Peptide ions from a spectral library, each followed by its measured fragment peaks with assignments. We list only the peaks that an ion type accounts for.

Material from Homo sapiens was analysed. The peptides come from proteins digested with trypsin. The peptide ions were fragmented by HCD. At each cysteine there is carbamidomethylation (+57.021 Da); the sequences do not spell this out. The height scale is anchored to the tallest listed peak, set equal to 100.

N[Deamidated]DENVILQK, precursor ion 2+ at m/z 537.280
129.1031 20 y1-H2O
130.0869 20 y1-NH3
147.1135 48 y1
203.0675 32 a2
231.0623 80 b2
242.1514 20 int LQ
257.1620 30 y2-H2O
258.1460 43 y2-NH3
275.1727 43 y2
360.1035 24 b3
388.2572 100 y3
457.1241 19 b4-NH3
474.1502 19 b4
501.3420 93 y4
556.1900 23 b5-NH3
573.2173 30 b5
600.4118 43 y5
714.4530 55 y6
826.4765 12 y7-NH3
843.4979 43 y7
958.5294 19 y8
Estimated probability: 99%

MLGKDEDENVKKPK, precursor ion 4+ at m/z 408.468
129.1026 100 y1-H2O
147.1132 10 y1
217.1373 41 a2
226.1553 26 y2-H2O
244.1662 50 y2
372.2609 15 y3
412.7531 9 y7-H2O(2+)
421.7566 12 y7(2+)
443.9059 10 y11(3+)
462.9132 34 y12(3+)
500.3582 16 y4
500.6093 26 y13(3+)
543.7958 9 y9(2+)
592.3050 15 y10-H2O(2+)
592.8006 16 y10-NH3(2+)
601.3088 46 y10(2+)
693.8630 19 y12(2+)
Estimated probability: 99%

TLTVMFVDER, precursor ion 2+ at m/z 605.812
84.0448 3 imm. E-H2O
86.0971 31 imm. L/I
104.0535 4 imm. M
120.0810 9 imm. F
173.1287 19 int TV-CO
175.1192 15 y1
183.1129 3 int TV-H2O
187.1443 100 a2
201.1234 10 int TV
215.1393 35 b2
251.1220 3 int MF-CO
279.1165 3 int MF
287.1374 3 y2-NH3
298.1763 23 b3-H2O
304.1617 47 y2
316.1868 9 b3
332.1635 2 int TVM
397.2445 5 b4-H2O
419.1891 4 y3
518.2569 6 y4
665.3265 16 y5
796.3677 25 y6
895.4330 7 y7
996.4846 12 y8
Estimated probability: 99%

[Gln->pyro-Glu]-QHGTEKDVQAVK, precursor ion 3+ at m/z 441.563
101.0716 10 imm. Q
102.0556 11 imm. E
110.0719 31 imm. H
129.1027 100 y1-H2O
130.0867 37 y1-NH3
147.1132 48 y1
221.1040 27 a2
249.0983 42 b2
299.1719 10 int VQA
306.1218 11 b3
317.2193 9 y3
390.1695 16 b7(2+)
407.1677 10 b4
427.2657 15 y4-H2O
428.2504 11 y4-NH3
435.8907 9 prec-NH3(3+)
537.7886 10 y10(2+)
544.3486 9 y5
659.3710 16 y6
Estimated probability: 99%